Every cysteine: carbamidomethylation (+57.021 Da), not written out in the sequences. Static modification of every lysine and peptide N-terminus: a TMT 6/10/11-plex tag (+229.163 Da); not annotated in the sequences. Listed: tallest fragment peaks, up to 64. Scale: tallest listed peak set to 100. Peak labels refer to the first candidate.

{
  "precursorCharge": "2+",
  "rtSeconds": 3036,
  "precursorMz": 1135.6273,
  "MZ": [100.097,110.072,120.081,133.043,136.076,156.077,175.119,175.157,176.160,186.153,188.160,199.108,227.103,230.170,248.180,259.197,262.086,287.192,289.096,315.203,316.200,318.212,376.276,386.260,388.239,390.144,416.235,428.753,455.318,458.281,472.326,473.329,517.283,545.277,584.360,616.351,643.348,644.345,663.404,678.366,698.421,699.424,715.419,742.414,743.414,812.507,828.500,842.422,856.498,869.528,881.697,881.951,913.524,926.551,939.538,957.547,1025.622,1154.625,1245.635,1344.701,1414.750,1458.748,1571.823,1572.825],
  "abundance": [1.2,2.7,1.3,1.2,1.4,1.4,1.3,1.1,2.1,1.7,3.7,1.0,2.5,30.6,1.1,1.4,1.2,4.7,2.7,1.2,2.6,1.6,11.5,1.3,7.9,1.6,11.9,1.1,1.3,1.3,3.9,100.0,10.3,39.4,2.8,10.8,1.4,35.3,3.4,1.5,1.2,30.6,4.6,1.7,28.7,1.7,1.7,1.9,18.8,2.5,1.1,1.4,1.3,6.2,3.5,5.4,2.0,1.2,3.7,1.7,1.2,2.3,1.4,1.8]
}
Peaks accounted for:
| m/z | ion |
|---|---|
| 376.28 | y1 |
| 473.33 | y2 |
| 699.42 | y4 |
| 812.51 | y5 |
| 869.53 | y6 |
| 926.55 | y7 |
| 1025.62 | y8 |
| 1414.75 | y11 |
| 287.19 | b1 |
| 416.24 | b2 |
| 545.28 | b3 |
| 644.35 | b4 |
| 743.41 | b5 |
| 856.50 | b6 |
| 957.55 | b7 |
| 1245.64 | b9 |
| 1344.70 | b10 |
| 1458.75 | b12 |
| 1571.82 | b13 |
| 455.32 | y2-H2O |
| 584.36 | y3-H2O |
| 939.54 | b7-H2O |
| 259.20 | a1 |
| 388.24 | a2 |
| 517.28 | a3 |
| 616.35 | a4 |
| 715.42 | a5 |
| 828.50 | a6 |
| 199.11 | int PE-CO |
| 227.10 | int PE |
| 262.09 | int TC |
| 289.10 | int CQ |
| 390.14 | int TCQ |
| 133.04 | immonium C(cam) |
| 230.17 | whole tag |
| 1572.83 | b13 iso1 |
First choice: GEEVVLTCQVGGLPEPK
Confidence: 0.99
Formula: C94[13C]8H170N22[15N]2O31S | Monoisotopic mass: 2269.2394 Da | Error: +0.3 ppm | Matched intensity: 89% | Bonds covered: 14 of 16 | Protein: Obscurin-like protein 1 (Obsl1, D3YYU8) | Protein positions: 142-158 | Neutral mass: 2269.240 Da

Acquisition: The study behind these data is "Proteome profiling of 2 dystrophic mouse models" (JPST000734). The sample is from Mus musculus. Sample conditions: strain: C57BL/6 background; material: tibialis anterior muscle; health: mixed: healthy and Duchenne muscular dystrophy models; time: 16 weeks of age; multiplexed genotypes: wild type, mdx, mdx52 (3 mice each); fraction: IEF fraction 32. Proteolytic enzyme: trypsin. Instrument used: Q Exactive. Fragmentation used: HCD.